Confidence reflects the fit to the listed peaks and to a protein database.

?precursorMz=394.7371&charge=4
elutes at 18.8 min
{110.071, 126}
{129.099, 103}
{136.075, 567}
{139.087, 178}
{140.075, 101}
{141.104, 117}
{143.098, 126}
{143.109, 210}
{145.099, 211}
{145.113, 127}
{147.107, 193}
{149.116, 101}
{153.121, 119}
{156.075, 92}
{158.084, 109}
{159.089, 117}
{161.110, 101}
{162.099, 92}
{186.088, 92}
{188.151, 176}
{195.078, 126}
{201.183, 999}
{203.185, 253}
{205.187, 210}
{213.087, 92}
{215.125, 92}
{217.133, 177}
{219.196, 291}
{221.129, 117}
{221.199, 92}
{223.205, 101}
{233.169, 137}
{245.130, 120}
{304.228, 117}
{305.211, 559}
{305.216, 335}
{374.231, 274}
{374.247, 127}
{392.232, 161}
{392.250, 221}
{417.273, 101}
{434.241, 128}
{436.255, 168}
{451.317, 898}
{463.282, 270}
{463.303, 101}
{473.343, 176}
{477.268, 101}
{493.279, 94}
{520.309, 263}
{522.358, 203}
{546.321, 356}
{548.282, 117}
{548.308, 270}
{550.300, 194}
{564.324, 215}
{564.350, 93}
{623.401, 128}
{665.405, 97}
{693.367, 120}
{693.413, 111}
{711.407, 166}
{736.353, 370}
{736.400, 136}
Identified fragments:
ion	m/z
tag ion	305.21
b1	392.25
y1	451.32
b2	463.28
y2	522.36
b3-H2O	546.32
y7-H2O++	548.31
b3	564.32
y3	623.40
b4	711.41
Best candidate: [iTRAQ8plex]-SATFIETAK[iTRAQ8plex] (prob. 0.90)
Molecular formula: C57[13C]14H118N16[15N]2O21
Calculated monoisotopic mass: 1574.9129 Da
Intensity explained: 26%
Bond coverage: 7 of 8
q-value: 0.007
Species: Thermococcus eurythermalis
Observed mass: 1574.919 Da
Order not shown by the fragments: I5-E6

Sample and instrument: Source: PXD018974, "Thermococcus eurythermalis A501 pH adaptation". The sample is from Thermococcus eurythermalis. Conditions of this sample: strain: A501; material: cells; medium: Thermococcales rich medium; time: mid-exponential phase; mixed conditions: pH 4, pH 7 (control), pH 9; genome: CP008887-CP008888. enzyme=trypsin. The instrument was TripleTOF 5600.